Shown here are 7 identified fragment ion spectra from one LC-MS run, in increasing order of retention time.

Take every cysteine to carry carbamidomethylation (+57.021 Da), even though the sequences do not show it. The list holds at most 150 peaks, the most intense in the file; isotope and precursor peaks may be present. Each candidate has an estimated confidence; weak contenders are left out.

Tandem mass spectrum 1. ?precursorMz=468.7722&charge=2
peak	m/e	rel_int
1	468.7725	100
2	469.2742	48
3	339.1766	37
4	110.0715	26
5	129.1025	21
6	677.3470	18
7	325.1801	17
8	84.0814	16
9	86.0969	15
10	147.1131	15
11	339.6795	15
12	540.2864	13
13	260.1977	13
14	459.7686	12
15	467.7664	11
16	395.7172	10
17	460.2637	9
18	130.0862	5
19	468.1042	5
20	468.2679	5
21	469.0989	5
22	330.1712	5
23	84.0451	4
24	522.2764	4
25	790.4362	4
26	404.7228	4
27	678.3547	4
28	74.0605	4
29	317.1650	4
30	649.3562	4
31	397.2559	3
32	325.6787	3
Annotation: 147.1131 is y1, 260.1977 is y2, 397.2559 is y3, 540.2864 is b5, 677.3470 is b6, 339.1766 is b6 2+, 790.4362 is b7, 395.7172 is b7 2+, 129.1025 is y1-H2O, 130.0862 is y1-NH3, 649.3562 is y6-NH3, 522.2764 is b5-H2O, 330.1712 is b6-H2O 2+, 459.7686 is precursor-H2O 2+, 460.2637 is precursor-NH3 2+, 468.7725 is precursor 2+, 74.0605 is T immonium, 84.0814 is K-NH3 immonium, 86.0969 is L/I immonium, 110.0715 is H immonium, 339.6795 is b6 2+ isotope, 469.2742 is precursor 2+ isotope, 678.3547 is b6 isotope
Best match: RNPATHLK
How sure: probable
Other possibilities: nothing close

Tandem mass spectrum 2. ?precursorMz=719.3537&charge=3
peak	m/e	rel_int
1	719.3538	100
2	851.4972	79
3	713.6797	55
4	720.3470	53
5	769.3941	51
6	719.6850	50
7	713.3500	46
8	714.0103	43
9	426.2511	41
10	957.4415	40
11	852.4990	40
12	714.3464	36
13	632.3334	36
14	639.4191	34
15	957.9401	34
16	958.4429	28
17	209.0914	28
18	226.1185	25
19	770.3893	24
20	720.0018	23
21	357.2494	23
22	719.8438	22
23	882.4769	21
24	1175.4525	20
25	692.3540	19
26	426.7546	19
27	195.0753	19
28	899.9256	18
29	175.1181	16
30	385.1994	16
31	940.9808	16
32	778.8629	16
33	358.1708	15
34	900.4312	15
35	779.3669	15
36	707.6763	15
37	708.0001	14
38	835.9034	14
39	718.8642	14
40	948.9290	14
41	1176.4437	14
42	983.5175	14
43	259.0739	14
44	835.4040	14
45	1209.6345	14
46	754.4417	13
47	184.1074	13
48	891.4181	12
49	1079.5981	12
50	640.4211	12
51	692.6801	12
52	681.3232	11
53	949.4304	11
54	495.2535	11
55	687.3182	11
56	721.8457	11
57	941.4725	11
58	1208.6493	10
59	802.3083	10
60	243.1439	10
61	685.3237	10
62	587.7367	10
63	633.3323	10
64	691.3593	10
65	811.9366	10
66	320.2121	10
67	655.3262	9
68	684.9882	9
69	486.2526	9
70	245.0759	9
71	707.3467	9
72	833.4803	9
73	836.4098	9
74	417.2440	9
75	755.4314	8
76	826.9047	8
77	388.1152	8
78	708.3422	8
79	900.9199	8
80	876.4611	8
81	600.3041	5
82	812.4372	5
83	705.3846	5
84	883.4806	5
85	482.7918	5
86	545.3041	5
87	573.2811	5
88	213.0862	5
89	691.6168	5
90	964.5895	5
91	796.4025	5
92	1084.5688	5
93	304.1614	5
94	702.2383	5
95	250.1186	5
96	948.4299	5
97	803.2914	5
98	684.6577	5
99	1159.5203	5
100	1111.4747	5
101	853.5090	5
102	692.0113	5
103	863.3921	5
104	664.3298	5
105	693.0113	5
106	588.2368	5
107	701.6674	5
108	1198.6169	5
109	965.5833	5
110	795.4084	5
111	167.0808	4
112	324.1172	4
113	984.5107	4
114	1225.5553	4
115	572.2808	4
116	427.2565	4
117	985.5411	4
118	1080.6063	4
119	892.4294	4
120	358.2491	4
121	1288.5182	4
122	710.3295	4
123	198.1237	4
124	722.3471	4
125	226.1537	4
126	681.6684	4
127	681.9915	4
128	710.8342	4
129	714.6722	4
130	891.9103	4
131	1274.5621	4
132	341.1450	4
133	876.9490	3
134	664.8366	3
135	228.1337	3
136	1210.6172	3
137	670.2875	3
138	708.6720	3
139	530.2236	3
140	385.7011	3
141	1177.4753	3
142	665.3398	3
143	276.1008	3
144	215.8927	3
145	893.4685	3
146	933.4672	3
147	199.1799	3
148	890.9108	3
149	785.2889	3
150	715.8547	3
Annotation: 357.2494 is y3, 639.4191 is y6, 320.2121 is y6 2+, 754.4417 is y7, 851.4972 is y8, 426.2511 is y8 2+, 964.5895 is y9, 482.7918 is y9 2+, 1079.5981 is y10, 1208.6493 is y11, 811.9366 is y15 2+, 876.4611 is y16 2+, 940.9808 is y17 2+, 276.1008 is b2, 948.9290 is b17 2+, 833.4803 is y8-H2O, 417.2440 is y8-H2O 2+, 259.0739 is b2-NH3, 341.1450 is b3-CH4SO, 388.1152 is b3-NH3, 702.2383 is b6-NH3, 802.3083 is b7-H2O, 803.2914 is b7-NH3, 530.2236 is b9-H2O 2+, 1175.4525 is b10-NH3, 587.7367 is b10-H2O 2+, 1288.5182 is b11-NH3, 713.3500 is precursor-H2O 3+, 719.3538 is precursor 3+, 486.2526 is int. KEDL, 495.2535 is int. PDGPK, 358.2491 is y3 isotope, 426.7546 is y8 2+ isotope, 427.2565 is y8 2+ 2nd isotope, 588.2368 is b10-H2O 2+ isotope, 640.4211 is y6 isotope, 713.6797 is precursor-H2O 3+ isotope, 714.0103 is precursor-H2O 3+ 2nd isotope, 714.3464 is precursor-H2O 3+ 3rd isotope, 719.6850 is precursor 3+ isotope, 812.4372 is y15 2+ isotope, 852.4990 is y8 isotope, 853.5090 is y8 2nd isotope, 949.4304 is b17 2+ isotope, 1080.6063 is y10 isotope
Best match: QM[+15.9949]EENATKEDLPDGPKPLK
How sure: secure
Other possibilities: nothing close

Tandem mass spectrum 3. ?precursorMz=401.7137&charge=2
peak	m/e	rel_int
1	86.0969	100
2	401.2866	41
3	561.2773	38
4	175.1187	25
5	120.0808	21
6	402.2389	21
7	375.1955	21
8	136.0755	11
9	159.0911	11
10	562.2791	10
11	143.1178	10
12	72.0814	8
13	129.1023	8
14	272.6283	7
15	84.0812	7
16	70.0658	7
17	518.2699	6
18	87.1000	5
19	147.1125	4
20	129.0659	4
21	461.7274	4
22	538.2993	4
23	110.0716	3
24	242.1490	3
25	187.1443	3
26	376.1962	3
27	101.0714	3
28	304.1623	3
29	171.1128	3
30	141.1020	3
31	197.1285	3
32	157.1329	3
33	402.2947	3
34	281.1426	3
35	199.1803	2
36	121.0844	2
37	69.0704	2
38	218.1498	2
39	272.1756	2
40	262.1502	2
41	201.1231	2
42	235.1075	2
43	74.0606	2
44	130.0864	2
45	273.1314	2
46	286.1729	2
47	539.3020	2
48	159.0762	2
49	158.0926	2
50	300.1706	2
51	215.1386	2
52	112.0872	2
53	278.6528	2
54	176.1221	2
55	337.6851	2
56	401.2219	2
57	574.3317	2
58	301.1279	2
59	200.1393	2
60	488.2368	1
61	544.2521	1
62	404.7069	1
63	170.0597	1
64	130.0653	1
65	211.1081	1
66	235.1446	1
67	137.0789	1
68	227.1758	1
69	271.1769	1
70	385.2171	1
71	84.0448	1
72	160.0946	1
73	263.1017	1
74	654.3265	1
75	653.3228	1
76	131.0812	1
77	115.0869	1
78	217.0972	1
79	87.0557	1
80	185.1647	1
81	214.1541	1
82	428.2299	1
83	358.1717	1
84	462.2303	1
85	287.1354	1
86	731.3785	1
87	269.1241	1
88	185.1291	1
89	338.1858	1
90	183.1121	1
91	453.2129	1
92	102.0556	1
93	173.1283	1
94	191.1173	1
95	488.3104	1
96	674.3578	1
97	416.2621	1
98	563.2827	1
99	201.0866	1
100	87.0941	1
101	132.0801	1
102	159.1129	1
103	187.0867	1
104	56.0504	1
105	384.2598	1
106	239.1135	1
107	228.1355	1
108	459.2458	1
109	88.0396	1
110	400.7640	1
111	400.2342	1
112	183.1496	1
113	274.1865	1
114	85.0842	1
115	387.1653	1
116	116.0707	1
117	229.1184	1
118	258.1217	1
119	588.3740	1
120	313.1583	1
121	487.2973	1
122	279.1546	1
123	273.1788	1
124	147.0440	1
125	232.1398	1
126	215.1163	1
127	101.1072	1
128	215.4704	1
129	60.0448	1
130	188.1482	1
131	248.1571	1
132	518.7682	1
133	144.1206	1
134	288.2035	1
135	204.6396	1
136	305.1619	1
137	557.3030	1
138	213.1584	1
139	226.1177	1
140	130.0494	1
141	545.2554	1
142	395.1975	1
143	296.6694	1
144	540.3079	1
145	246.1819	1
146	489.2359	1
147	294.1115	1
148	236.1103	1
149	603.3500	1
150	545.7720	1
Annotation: 175.1187 is y1, 304.1623 is y2, 375.1955 is y3, 561.2773 is y4, 281.1426 is y4 2+, 674.3578 is y5, 337.6851 is y5 2+, 731.3785 is y6, 129.0659 is b2, 242.1490 is b3, 428.2299 is b4, 158.0926 is y1-NH3, 287.1354 is y2-NH3, 358.1717 is y3-NH3, 544.2521 is y4-NH3, 272.6283 is y4-NH3 2+, 101.0714 is a2, 214.1541 is a3, 400.2342 is a4, 143.1178 is int. GI-CO, 171.1128 is int. GI, 201.0866 is int. AE, 258.1217 is int. WA, 272.1756 is int. IW-CO, 300.1706 is int. IW, 387.1653 is int. WAE, 84.0448 is E-H2O immonium, 86.0969 is L/I immonium, 102.0556 is E immonium, 112.0872 is R-NH3 immonium, 159.0911 is W immonium, 87.1000 is L/I immonium isotope, 144.1206 is int. GI-CO isotope, 160.0946 is W immonium isotope, 176.1221 is y1 isotope, 273.1314 is y4-NH3 2+ isotope, 273.1788 is int. IW-CO isotope, 338.1858 is y5 2+ isotope, 376.1962 is y3 isotope, 545.2554 is y4-NH3 isotope, 562.2791 is y4 isotope, 563.2827 is y4 2nd isotope
Best match: AGIWAER
How sure: secure
Other possibilities: nothing close

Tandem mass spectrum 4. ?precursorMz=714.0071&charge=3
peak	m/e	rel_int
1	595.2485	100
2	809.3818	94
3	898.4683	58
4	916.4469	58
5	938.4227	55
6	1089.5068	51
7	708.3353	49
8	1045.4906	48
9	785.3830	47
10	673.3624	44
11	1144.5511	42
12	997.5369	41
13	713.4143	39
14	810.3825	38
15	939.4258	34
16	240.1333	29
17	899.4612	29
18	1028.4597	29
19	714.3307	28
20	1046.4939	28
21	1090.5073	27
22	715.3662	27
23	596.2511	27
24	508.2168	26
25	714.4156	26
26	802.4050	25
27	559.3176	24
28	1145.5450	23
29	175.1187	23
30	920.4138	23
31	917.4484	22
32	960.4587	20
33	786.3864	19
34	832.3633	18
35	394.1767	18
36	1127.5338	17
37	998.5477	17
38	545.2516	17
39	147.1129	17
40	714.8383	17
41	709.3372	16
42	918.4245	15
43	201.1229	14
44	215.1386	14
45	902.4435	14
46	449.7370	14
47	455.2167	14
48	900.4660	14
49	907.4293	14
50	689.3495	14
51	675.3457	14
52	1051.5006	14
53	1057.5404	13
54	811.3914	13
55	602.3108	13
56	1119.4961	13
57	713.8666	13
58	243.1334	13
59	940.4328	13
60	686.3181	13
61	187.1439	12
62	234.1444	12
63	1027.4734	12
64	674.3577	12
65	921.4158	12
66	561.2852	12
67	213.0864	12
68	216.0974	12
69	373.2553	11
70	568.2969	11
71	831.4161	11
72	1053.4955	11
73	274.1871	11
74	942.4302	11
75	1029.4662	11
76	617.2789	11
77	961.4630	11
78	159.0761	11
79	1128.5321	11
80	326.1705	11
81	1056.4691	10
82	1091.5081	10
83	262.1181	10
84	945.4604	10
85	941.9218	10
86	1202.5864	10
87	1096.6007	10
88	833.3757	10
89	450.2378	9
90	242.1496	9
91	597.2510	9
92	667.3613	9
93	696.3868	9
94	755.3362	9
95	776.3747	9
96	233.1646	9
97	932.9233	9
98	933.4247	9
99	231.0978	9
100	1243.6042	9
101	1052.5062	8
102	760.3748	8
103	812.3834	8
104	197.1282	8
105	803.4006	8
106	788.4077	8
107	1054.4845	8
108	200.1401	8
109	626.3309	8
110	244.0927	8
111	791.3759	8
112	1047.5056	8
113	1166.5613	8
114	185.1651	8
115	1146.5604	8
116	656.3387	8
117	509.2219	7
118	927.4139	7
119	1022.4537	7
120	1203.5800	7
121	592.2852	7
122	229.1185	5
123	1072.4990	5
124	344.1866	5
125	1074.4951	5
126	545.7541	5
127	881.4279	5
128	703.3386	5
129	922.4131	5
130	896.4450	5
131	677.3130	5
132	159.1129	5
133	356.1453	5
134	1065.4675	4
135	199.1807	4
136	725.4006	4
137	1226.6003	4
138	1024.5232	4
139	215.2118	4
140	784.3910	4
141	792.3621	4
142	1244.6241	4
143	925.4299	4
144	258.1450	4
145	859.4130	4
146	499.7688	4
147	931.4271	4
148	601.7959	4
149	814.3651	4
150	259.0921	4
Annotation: 147.1129 is y1, 234.1444 is y2, 394.1767 is y3, 508.2168 is y4, 595.2485 is y5, 708.3353 is y6, 809.3818 is y7, 938.4227 is y8, 1051.5006 is y9, 941.9218 is y16 2+, 159.0761 is b2, 258.1450 is b3, 831.4161 is b8, 960.4587 is b9, 1089.5068 is b10, 545.2516 is b10 2+, 1202.5864 is b11, 601.7959 is b11 2+, 791.3759 is y7-H2O, 792.3621 is y7-NH3, 920.4138 is y8-H2O, 932.9233 is y16-H2O 2+, 240.1333 is b3-H2O, 455.2167 is b5-H2O, 509.2219 is y4 isotope, 545.7541 is b10 2+ isotope, 596.2511 is y5 isotope, 597.2510 is y5 2nd isotope, 709.3372 is y6 isotope, 810.3825 is y7 isotope, 811.3914 is y7 2nd isotope, 921.4158 is y8-H2O isotope, 922.4131 is y8-H2O 2nd isotope, 933.4247 is y16-H2O 2+ isotope, 939.4258 is y8 isotope, 940.4328 is y8 2nd isotope, 942.4302 is y16 2+ isotope, 961.4630 is b9 isotope, 1052.5062 is y9 isotope, 1090.5073 is b10 isotope, 1091.5081 is b10 2nd isotope, 1203.5800 is b11 isotope
Best match: ASVSQKTEEELETLSNCSK
How sure: secure
Other possibilities: nothing close
Looks chimeric with: MAKPEEVLVVENENGEVVR (3+), giving 175.1187 is y1, 274.1871 is y2, 373.2553 is y3, 559.3176 is y5, 673.3624 is y6, 686.3181 is b6, 785.3830 is b7, 802.4050 is y7, 898.4683 is b8, 916.4469 is y8, 997.5369 is b9, 1045.4906 is y9, 1096.6007 is b10, 1144.5511 is y10

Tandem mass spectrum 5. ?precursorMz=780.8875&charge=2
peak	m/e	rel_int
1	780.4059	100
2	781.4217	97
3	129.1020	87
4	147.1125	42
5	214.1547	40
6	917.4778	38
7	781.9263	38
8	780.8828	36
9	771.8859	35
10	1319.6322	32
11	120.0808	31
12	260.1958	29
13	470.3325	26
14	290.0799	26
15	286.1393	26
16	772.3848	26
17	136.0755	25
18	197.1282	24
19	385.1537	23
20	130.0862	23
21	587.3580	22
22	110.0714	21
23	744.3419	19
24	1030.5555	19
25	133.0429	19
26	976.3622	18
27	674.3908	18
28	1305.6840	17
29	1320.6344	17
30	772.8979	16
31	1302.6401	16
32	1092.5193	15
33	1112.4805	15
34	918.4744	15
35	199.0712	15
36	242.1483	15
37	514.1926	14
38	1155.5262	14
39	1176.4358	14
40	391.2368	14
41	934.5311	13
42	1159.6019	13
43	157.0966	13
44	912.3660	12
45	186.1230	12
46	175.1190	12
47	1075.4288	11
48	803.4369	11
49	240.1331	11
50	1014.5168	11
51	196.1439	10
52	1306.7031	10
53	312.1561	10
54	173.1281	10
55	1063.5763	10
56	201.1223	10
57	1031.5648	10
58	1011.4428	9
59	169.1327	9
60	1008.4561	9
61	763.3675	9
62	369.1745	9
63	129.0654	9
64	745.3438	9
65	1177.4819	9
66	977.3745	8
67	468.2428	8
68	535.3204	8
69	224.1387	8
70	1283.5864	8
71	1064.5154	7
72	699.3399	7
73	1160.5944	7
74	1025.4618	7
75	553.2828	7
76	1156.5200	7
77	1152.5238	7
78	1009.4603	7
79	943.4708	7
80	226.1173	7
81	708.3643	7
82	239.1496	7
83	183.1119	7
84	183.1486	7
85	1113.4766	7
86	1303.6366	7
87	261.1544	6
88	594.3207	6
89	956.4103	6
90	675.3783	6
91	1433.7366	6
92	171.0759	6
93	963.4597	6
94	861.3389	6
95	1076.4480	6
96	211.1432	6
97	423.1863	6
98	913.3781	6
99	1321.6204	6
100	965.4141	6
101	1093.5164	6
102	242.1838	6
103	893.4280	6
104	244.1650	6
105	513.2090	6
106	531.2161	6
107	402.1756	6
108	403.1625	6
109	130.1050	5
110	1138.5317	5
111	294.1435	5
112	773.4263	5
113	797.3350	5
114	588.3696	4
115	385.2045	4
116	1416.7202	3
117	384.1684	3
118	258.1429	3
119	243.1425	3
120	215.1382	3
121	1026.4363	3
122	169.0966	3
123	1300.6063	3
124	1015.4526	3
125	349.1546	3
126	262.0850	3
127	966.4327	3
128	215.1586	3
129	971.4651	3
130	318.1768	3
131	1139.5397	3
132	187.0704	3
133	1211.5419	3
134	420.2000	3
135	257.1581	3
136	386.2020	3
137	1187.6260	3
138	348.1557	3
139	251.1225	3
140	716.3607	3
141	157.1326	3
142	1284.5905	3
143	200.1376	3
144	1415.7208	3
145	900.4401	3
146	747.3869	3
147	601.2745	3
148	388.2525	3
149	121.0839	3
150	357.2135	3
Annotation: 147.1125 is y1, 260.1958 is y2, 391.2368 is y3, 587.3580 is y5, 674.3908 is y6, 803.4369 is y7, 917.4778 is y8, 1030.5555 is y9, 1159.6019 is y10, 1319.6322 is y11, 242.1483 is b2, 402.1756 is b3, 531.2161 is b4, 129.1020 is y1-H2O, 130.0862 is y1-NH3, 242.1838 is y2-H2O, 900.4401 is y8-NH3, 224.1387 is b2-H2O, 384.1684 is b3-H2O, 385.1537 is b3-NH3, 513.2090 is b4-H2O, 514.1926 is b4-NH3, 956.4103 is b8-H2O, 1152.5238 is b10-H2O, 1283.5864 is b11-H2O, 214.1547 is a2, 771.8859 is precursor-H2O 2+, 403.1625 is int. ICE, 133.0429 is C(cam) immonium, 130.1050 is y1-H2O isotope, 215.1586 is a2 isotope, 772.3848 is precursor-H2O 2+ isotope, 918.4744 is y8 isotope, 1031.5648 is y9 isotope, 1284.5905 is b11-H2O isotope, 1320.6344 is y11 isotope
Best match: QICEINESPVMLK
How sure: probable
Other possibilities: nothing close

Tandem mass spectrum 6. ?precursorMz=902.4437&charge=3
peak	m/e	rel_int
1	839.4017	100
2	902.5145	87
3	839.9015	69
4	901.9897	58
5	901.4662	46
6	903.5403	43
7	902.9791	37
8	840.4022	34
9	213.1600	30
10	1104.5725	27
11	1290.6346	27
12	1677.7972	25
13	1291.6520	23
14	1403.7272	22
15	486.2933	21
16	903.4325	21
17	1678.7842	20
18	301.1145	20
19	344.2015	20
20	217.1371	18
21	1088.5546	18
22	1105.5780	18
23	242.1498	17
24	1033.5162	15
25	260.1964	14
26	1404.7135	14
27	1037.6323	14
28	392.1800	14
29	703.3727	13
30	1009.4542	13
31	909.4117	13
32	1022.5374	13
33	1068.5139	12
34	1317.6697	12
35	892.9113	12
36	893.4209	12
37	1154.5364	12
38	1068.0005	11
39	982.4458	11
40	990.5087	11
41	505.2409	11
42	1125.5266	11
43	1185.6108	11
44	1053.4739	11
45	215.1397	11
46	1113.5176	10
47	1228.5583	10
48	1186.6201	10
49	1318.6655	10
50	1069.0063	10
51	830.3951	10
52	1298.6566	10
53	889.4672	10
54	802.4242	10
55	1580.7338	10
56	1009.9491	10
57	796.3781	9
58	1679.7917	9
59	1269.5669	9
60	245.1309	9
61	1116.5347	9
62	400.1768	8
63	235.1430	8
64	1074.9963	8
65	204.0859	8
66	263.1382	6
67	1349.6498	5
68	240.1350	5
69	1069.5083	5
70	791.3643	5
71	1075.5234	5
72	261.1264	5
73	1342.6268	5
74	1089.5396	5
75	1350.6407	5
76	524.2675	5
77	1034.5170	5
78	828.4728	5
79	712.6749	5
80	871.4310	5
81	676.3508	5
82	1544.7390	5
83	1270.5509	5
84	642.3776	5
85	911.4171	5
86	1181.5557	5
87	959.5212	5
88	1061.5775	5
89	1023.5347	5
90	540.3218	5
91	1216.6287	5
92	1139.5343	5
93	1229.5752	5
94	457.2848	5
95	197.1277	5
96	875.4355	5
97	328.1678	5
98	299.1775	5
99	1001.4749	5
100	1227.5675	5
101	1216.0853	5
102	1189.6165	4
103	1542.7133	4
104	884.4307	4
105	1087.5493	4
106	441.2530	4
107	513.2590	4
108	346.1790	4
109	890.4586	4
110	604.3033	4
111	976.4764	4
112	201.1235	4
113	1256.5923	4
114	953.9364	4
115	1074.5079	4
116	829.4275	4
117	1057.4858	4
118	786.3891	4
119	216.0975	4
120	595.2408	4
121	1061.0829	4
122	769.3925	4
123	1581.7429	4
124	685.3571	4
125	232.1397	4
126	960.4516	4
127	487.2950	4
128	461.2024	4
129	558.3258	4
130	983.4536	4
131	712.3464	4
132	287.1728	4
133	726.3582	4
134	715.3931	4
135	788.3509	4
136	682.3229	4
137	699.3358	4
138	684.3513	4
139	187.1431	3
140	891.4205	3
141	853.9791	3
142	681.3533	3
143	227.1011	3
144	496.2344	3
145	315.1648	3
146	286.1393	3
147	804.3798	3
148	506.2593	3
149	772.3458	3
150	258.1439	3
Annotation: 681.3533 is y5, 796.3781 is y6, 911.4171 is y7, 982.4458 is y8, 1053.4739 is y9, 1154.5364 is y10, 1269.5669 is y11, 1580.7338 is y14, 1677.7972 is y15, 839.4017 is y15 2+, 953.9364 is y17 2+, 1074.5079 is y19 2+, 1181.5557 is y21 2+, 213.1600 is b2, 344.2015 is b3, 457.2848 is b4, 558.3258 is b5, 830.3951 is y15-H2O 2+, 1009.4542 is y18-NH3 2+, 1116.5347 is y20-NH3 2+, 540.3218 is b5-H2O, 328.1678 is int. MLT-H2O, 346.1790 is int. MLT, 524.2675 is int. PPTLD, 839.9015 is y15 2+ isotope, 840.4022 is y15 2+ 2nd isotope, 983.4536 is y8 isotope, 1009.9491 is y18-NH3 2+ isotope, 1581.7429 is y14 isotope
Best match: VLMLTLQNDPPTLDTAADDKDQYK
How sure: probable
Other possibilities: nothing close
Looks chimeric with: NGEVLWNTSVVVGTDGR (2+), giving 232.1397 is y2, 301.1145 is b3, 604.3033 is y6, 703.3727 is y7, 889.4672 is y9, 1001.4749 is b9, 1290.6346 is y12, 1403.7272 is y13

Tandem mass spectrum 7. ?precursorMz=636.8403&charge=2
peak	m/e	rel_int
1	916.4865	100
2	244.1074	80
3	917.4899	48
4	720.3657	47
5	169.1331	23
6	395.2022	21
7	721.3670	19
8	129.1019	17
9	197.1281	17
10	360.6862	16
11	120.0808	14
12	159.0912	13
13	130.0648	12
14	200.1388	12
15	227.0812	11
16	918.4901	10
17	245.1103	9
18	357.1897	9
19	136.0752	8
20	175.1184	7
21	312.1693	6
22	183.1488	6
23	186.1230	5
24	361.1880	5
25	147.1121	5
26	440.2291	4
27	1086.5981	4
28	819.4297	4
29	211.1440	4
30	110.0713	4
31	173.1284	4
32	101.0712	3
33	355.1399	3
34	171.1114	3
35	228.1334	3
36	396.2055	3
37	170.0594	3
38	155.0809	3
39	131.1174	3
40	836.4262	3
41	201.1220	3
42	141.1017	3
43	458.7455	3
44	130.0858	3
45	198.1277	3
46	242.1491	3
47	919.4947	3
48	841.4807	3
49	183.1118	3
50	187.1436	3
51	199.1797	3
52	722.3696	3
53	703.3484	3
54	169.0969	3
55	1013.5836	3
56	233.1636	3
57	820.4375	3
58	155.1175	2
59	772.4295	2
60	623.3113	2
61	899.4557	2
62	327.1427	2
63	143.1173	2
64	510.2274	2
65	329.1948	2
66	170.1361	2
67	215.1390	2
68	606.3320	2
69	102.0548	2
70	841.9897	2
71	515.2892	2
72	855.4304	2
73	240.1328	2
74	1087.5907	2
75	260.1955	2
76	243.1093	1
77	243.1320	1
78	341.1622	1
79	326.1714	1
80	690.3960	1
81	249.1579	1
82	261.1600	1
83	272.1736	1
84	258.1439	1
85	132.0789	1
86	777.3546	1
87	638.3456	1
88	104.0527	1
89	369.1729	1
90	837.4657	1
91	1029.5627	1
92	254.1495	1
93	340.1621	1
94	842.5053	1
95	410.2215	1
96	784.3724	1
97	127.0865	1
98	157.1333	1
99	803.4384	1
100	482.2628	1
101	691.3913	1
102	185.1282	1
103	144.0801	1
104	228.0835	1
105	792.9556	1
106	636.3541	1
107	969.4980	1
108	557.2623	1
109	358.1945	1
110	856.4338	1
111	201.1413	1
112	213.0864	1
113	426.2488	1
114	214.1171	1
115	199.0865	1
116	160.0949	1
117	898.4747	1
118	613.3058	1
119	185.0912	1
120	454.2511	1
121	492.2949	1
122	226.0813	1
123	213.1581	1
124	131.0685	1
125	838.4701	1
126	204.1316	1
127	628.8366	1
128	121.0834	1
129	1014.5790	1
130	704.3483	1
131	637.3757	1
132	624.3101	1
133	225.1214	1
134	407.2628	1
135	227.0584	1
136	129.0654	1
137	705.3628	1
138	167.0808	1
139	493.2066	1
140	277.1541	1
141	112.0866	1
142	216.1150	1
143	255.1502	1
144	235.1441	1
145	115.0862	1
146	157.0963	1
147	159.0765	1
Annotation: 175.1184 is y1, 395.2022 is y3, 510.2274 is y4, 623.3113 is y5, 720.3657 is y6, 360.6862 is y6 2+, 819.4297 is y7, 410.2215 is y7 2+, 916.4865 is y8, 458.7455 is y8 2+, 1029.5627 is y9, 515.2892 is y9 2+, 1086.5981 is y10, 244.1074 is b2, 357.1897 is b3, 493.2066 is y4-NH3, 898.4747 is y8-H2O, 899.4557 is y8-NH3, 216.1150 is a2, 329.1948 is a3, 143.1173 is int. GI-CO, 169.1331 is int. PV-CO, 171.1114 is int. GI, 183.1488 is int. IP-CO, 197.1281 is int. PV, 211.1440 is int. IP, 326.1714 is int. PLD, 407.2628 is int. IPVP, 112.0866 is R-NH3 immonium, 136.0752 is Y immonium, 159.0912 is W immonium, 160.0949 is W immonium isotope, 170.1361 is int. PV-CO isotope, 245.1103 is b2 isotope, 358.1945 is b3 isotope, 361.1880 is y6 2+ isotope, 396.2055 is y3 isotope, 624.3101 is y5 isotope, 721.3670 is y6 isotope, 722.3696 is y6 2nd isotope, 820.4375 is y7 isotope, 917.4899 is y8 isotope, 918.4901 is y8 2nd isotope, 919.4947 is y8 3rd isotope
Best match: WGIPVPLDGYR
How sure: secure
Other possibilities: nothing close

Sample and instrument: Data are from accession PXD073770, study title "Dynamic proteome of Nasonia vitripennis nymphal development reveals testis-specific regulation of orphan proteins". Species of origin: Nasonia vitripennis. The enzyme used for digestion was trypsin. Acquisition instrument: Q Exactive HF.